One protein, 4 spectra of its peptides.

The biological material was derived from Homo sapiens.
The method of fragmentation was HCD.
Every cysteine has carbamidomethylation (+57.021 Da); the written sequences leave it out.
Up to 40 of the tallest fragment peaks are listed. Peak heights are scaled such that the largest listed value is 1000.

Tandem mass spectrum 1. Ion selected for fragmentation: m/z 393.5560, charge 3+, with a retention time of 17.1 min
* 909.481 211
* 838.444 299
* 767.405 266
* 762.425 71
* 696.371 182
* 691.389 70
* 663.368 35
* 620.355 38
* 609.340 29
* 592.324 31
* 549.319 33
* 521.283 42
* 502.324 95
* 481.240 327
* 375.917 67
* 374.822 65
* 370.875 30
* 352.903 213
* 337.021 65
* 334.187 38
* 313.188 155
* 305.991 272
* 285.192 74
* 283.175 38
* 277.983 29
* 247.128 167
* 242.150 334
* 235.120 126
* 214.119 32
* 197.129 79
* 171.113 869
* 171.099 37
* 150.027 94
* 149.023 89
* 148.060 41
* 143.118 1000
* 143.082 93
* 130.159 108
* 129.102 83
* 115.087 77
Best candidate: VAVAAASKPHVE, high
Fragment ions: 143.118 a_2 | 171.113 b_2 | 242.150 internal AVA | 481.240 y_4 | 838.444 y_8 | 767.405 y_7 | 909.481 y_9 | 696.371 y_6 | 247.128 y_2 | 313.188 internal SKP | 235.120 internal PH | 143.082 internal AA | 115.087 internal AA-CO | 148.060 y_1 | 334.187 internal PHV | 214.119 internal AAA | 609.340 y_5

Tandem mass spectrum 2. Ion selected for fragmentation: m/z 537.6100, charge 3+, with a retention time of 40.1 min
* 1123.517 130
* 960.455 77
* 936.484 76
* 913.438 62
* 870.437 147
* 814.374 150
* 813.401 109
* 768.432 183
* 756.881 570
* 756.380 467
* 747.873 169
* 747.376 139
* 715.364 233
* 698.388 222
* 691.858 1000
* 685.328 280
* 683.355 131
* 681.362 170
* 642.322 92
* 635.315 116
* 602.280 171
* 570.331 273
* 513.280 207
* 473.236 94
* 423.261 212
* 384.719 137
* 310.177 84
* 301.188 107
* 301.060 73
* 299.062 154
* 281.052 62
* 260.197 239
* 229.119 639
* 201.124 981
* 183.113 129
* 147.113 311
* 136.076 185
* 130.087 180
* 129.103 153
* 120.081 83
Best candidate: VEIRQDGDQFYIK, high
Fragment ions: 691.858 y_11²⁺ | 201.124 a_2 | 229.119 b_2 | 756.881 y_12²⁺ M+1 | 756.380 y_12²⁺ | 147.113 y_1 | 570.331 y_4 | 260.197 y_2 | 698.388 y_5 | 423.261 y_3 | 513.280 internal IRQD | 136.076 immonium Y | 130.087 y_1-NH3 | 681.362 y_5-NH3 | 747.873 y_12-NH3²⁺ | 129.103 y_1-H2O | 870.437 y_7 | 747.376 y_12-H2O²⁺ | 635.315 y_10²⁺ | 120.081 immonium F | 913.438 b_8

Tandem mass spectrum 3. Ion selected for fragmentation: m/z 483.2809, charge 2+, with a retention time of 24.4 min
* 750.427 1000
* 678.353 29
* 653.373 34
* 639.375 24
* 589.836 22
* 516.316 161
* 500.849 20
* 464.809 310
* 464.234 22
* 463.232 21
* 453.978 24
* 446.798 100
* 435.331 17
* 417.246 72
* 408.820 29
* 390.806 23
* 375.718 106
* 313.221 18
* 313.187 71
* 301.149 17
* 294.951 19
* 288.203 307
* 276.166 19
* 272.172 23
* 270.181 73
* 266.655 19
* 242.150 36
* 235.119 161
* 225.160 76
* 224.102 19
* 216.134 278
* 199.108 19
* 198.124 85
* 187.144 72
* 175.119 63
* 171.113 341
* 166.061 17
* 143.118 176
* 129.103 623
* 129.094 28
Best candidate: SKPHVEIR, high
Fragment ions: 750.427 y_6 | 288.203 y_2 | 216.134 b_2 | 516.316 y_4 | 235.119 internal PH | 375.718 y_6²⁺ | 198.124 b_2-H2O | 417.246 y_3 | 313.187 b_3 | 175.119 y_1 | 653.373 y_5 | 678.353 b_6 | 463.232 internal PHVE | 199.108 b_2-NH3

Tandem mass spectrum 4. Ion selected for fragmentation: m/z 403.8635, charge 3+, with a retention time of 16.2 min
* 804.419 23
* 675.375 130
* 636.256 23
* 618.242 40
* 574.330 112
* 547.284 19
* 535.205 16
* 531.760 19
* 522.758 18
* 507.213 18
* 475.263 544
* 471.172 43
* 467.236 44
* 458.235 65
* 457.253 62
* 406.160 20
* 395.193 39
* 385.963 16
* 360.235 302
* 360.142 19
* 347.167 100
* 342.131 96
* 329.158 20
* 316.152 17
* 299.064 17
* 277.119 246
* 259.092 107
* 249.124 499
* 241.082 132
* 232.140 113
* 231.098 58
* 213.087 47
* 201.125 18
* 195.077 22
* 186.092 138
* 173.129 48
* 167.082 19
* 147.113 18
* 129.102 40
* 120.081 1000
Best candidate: FEEETVDGRK, high
Fragment ions: 120.081 immonium F | 475.263 y_4 | 249.124 a_2 | 360.235 y_3 | 277.119 b_2 | 241.082 internal EE-H2O | 675.375 y_6 | 574.330 y_5 | 259.092 internal EE | 342.131 internal EET-H2O | 458.235 y_4-NH3 | 457.253 y_4-H2O | 231.098 internal ET | 173.129 internal TV-CO | 213.087 internal ET-H2O | 467.236 y_8²⁺ | 618.242 b_5-H2O | 129.102 y_1-H2O | 636.256 b_5 | 804.419 y_7 | 406.160 b_3 | 329.158 internal DGR | 360.142 internal EET | 531.760 y_9²⁺ | 147.113 y_1 | 201.125 internal TV | 507.213 a_4 | 522.758 y_9-H2O²⁺ | 316.152 internal TVD | 535.205 b_4

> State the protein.
Cellular retinoic acid-binding protein 1 (CRABP1, P29762).

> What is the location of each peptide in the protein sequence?
VAVAAASKPHVE (32-43), SKPHVEIR (38-45), VEIRQDGDQFYIK (42-54), FEEETVDGRK (72-81).

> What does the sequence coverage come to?
33 of 137 residues, which is 24%.